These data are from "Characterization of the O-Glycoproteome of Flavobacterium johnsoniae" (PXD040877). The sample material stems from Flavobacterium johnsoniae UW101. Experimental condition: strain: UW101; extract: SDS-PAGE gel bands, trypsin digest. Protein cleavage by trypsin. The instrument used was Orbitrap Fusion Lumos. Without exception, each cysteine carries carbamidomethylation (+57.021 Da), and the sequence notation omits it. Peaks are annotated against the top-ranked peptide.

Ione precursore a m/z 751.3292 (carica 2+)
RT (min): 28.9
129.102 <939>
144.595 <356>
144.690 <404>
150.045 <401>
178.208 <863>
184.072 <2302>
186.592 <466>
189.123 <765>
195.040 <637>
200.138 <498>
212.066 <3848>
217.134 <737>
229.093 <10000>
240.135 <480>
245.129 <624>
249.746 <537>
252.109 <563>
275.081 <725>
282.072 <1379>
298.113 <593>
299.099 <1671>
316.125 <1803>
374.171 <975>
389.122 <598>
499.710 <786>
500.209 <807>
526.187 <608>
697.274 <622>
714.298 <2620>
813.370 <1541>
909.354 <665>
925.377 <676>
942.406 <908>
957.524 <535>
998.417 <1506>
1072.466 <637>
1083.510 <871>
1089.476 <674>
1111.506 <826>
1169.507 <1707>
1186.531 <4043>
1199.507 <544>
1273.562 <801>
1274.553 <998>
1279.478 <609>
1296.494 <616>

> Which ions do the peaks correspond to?
- 189.123: y2
- 212.066: b2-NH3
- 217.134: int. PF-CO
- 229.093: b2
- 245.129: int. PF
- 252.109: int. HN
- 275.081: int. NC
- 298.113: b3-H2O
- 299.099: b3-NH3
- 316.125: b3
- 374.171: int. PFE
- 389.122: int. NCN
- 697.274: y6-NH3
- 714.298: y6
- 813.370: y7
- 925.377: y8-NH3
- 942.406: y8
- 1089.476: y9
- 1169.507: y10-NH3
- 1186.531: y10
- 1273.562: y11
- 1296.494: b11-NH3

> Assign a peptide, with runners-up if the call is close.
- NNSPFEVHNCNLG: secure, 99%

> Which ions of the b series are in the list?
b2 and b3.

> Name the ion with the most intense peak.
The m/z 229.093 peak is b2, meaning the first 2 residues (NN), charge 1+.

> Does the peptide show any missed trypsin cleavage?
Count: 0.

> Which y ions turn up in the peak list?
y2, y6, y7, y8, y9, y10 and y11.